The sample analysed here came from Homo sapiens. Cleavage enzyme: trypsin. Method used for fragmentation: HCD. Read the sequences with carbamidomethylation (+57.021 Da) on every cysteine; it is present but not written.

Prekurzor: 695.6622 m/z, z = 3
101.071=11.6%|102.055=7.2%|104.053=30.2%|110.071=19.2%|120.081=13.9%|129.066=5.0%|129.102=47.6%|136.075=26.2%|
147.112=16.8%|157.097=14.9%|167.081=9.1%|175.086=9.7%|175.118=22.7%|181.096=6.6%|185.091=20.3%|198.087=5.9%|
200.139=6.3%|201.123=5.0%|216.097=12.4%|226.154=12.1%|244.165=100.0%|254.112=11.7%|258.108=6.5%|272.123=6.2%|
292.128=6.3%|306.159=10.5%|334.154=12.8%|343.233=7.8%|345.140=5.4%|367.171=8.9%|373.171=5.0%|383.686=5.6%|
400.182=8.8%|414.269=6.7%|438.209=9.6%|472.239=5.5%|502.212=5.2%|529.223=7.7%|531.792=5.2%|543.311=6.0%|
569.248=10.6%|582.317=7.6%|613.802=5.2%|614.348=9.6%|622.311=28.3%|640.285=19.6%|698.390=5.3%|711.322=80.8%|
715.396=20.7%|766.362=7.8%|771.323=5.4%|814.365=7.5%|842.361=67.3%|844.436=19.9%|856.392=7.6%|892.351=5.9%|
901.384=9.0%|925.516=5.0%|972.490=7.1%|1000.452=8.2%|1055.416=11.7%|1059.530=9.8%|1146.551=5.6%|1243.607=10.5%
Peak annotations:
y1	147.112
y2	244.165
y3	343.233
y4	414.269
y5	543.311
y6	614.348
y7	715.396
y8	844.436
y9	972.490
y10	1059.530
y11	1146.551
y12	1243.607
y12 2+	622.311
b4	367.171
b5	438.209
b6	569.248
b7	640.285
b8	711.322
b9	842.361
y1-H2O	129.102
y2-H2O	226.154
y12-NH3 2+	613.802
b4-H2O 2+	175.086
a9	814.365
internal-PS-CO	157.097
internal-PS-H2O	167.081
internal-PS	185.091
internal-SQ-H2O	198.087
internal-SQ	216.097
internal-PSS-H2O	254.112
internal-QE	258.108
internal-PSS	272.123
internal-SQE	345.140
internal-TAEA	373.171
internal-PSSQ	400.182
internal-PSSQE	529.223
imm(Q)	101.071
imm(E)	102.055
imm(M)	104.053
imm(H)	110.071
Plausible peptides:
1. ATGHAMAAMPSSQETAEAVPK | confident
Mods: none | Explained intensity: 77% | Protein match: Zinc finger protein GLI2 (GLI2, P10070) | Location: 1398-1418 | Protein's organism: Homo sapiens | Stretches of unproven order: A1-H4